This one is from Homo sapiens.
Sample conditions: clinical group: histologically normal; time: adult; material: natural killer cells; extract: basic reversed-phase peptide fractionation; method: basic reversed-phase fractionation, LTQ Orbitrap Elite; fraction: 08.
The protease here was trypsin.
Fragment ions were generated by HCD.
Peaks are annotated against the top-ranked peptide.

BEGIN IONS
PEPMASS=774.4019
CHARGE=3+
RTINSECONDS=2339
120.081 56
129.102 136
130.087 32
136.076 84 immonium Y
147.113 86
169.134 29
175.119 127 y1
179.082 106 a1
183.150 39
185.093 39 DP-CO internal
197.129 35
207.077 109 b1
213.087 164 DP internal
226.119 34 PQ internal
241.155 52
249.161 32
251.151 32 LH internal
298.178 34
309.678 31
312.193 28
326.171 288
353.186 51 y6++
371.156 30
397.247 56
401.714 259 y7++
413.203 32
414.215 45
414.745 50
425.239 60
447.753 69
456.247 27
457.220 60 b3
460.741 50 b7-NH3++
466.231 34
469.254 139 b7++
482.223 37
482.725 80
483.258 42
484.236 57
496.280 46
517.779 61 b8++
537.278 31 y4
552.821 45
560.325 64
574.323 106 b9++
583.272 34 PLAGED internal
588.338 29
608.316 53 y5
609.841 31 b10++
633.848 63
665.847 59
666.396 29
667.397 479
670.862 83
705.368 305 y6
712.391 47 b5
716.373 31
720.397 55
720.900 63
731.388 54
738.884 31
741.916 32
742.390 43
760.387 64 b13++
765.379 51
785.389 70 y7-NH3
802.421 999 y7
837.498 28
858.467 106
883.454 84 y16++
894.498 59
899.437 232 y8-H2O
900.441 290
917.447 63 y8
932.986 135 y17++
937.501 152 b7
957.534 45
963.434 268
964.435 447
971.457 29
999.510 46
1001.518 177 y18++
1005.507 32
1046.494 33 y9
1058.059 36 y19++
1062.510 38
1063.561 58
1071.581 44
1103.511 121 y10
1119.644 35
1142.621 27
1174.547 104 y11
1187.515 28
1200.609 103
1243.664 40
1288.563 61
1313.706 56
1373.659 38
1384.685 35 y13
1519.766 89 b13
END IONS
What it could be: {"(carb)-YLHVRPQPLAGEDPPAYQAR": "99%"}
Modified residues: carbamylation on the N-terminus
Error: +5.4 ppm
Cleavages seen: 16 of 19
Protein: E3 ubiquitin-protein ligase RNF31 (RNF31, Q96EP0)
Residues: 1033-1052
Taxon: Homo sapiens
Observed mass: 2320.184 Da